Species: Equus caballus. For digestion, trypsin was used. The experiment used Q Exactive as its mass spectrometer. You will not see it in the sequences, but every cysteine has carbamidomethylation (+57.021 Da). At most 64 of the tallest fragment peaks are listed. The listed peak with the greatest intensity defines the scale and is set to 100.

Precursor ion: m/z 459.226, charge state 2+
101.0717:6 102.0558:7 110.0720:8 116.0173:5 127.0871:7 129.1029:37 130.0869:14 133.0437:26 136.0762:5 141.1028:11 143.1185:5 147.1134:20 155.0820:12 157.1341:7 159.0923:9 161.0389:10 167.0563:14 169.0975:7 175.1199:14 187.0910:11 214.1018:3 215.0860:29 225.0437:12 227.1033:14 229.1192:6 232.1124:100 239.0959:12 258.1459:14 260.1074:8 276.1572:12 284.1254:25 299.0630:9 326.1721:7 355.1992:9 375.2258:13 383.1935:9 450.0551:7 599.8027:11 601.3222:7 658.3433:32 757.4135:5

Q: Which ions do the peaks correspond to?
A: {"y1 +K": 147.11, "y2 +E": 276.16, "y3 +V": 375.23, "y5 +PE": 601.32, "y6 +G": 658.34, "y7 +V": 757.41, "b2 +CV": 260.11, "y1-H2O": 129.10, "y1-NH3": 130.09, "y2-H2O": 258.15, "a1": 133.04, "a2": 232.11, "internal-GP-CO": 127.09, "internal-GP": 155.08, "internal-PE": 227.10, "internal-EV": 229.12, "internal-GPE": 284.13, "internal-PEV": 326.17, "internal-VGPE": 383.19, "immonium E": 102.06}

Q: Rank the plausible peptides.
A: CVGPEVEK
Match confidence: 99%